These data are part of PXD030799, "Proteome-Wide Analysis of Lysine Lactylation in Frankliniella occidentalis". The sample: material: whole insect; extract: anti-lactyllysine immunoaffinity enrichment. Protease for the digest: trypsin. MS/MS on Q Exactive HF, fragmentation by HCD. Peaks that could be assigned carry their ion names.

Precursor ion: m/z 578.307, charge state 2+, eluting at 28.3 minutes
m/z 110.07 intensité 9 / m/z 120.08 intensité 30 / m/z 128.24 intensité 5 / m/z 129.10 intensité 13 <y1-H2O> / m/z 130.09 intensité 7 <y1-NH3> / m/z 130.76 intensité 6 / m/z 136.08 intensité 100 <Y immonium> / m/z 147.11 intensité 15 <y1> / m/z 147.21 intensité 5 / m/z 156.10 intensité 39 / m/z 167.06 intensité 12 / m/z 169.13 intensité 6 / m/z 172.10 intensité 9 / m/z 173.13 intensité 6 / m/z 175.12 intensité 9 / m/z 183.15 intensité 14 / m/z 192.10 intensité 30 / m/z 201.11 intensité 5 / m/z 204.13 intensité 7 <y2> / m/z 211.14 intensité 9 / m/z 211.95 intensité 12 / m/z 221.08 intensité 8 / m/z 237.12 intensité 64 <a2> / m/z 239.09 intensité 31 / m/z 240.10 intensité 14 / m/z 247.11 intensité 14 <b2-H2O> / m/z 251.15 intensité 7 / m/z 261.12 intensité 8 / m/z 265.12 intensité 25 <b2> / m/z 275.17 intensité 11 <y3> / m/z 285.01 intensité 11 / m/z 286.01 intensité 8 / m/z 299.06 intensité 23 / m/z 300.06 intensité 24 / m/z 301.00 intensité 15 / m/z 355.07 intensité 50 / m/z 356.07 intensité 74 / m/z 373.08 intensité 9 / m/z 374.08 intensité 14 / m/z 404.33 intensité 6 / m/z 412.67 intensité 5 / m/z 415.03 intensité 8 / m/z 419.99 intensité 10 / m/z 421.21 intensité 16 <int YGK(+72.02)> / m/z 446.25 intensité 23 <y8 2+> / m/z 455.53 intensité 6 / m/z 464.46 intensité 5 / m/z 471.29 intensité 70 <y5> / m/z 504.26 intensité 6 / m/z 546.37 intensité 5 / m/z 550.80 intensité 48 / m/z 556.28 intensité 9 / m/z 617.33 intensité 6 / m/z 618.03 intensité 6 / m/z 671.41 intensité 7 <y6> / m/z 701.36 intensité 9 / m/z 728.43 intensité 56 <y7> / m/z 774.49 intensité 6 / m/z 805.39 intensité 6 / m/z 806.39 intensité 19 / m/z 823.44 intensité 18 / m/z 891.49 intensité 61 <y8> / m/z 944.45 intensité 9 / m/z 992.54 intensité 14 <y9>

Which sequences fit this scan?
YTYGK(+72.02)PVAGK, good, 90%

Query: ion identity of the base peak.
m/z 136.08: Y immonium, the immonium ion of tyrosine.

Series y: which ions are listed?
y1, y2, y3, y5, y6, y7, y8 and y9.

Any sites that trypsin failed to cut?
None present.

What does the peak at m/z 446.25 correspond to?
Peak m/z 446.25 -> y8 2+: the last 8 residues (YGKPVAGK), charge 2+.